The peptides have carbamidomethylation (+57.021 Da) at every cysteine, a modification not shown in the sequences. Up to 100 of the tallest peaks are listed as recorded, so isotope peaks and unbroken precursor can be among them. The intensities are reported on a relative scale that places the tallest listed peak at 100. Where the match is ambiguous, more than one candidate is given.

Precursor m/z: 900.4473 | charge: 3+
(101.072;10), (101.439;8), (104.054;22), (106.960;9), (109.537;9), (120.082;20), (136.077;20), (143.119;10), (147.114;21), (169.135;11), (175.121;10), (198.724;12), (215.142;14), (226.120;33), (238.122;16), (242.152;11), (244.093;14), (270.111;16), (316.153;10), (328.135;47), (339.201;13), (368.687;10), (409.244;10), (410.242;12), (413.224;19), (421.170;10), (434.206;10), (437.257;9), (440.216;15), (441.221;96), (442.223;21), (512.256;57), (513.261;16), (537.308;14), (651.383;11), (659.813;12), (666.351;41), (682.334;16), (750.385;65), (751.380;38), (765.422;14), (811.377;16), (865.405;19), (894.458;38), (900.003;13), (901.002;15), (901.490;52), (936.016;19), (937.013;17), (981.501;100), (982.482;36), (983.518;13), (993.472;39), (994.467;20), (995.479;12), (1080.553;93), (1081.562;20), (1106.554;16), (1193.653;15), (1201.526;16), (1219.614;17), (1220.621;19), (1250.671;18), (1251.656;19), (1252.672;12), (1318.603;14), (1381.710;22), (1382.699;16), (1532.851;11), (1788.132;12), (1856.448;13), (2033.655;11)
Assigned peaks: 147.11: y(1) +K, 409.24: y(3) +YV, 537.31: y(4) +Q, 666.35: y(5) +E, 765.42: y(6) +V, 894.46: y(7) +E, 981.50: y(8) +S, 1080.55: y(9) +V, 1193.65: y(10) +I, 1250.67: y(11) +G, 1381.71: y(12) +M, 270.11: b(3) +DGP, 440.22: b(5) +VA, 682.33: b(7) +LE, 811.38: b(8) +E, 1318.60: b(13), 1201.53: b(12)-H2O, 316.15: VSE internal, 101.07: imm. Q, 104.05: imm. M, 136.08: imm. Y, 1081.56: y(9) isotope
Match: DGPVALEESYSAVMGIVSEVEQYVK - 0.99
Elemental formula: C119H187N27O42S; Calculated mass: 2698.3048 Da; Explained intensity: 35%; Backbone bonds with an ion: 15 of 24; Protein: Cytoplasmic dynein 1 heavy chain 1 (DYNC1H1, Q14204); Residues: 1028-1052; Species: Homo sapiens; Residues whose order the peaks leave open: D1-P3, V4-A5, L6-E7, S9-V13, Y23-V24

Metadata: Taxonomy: Homo sapiens. Conditions of this sample: material: cell line; strain: TYKNU. The experiment used HCD for fragmentation.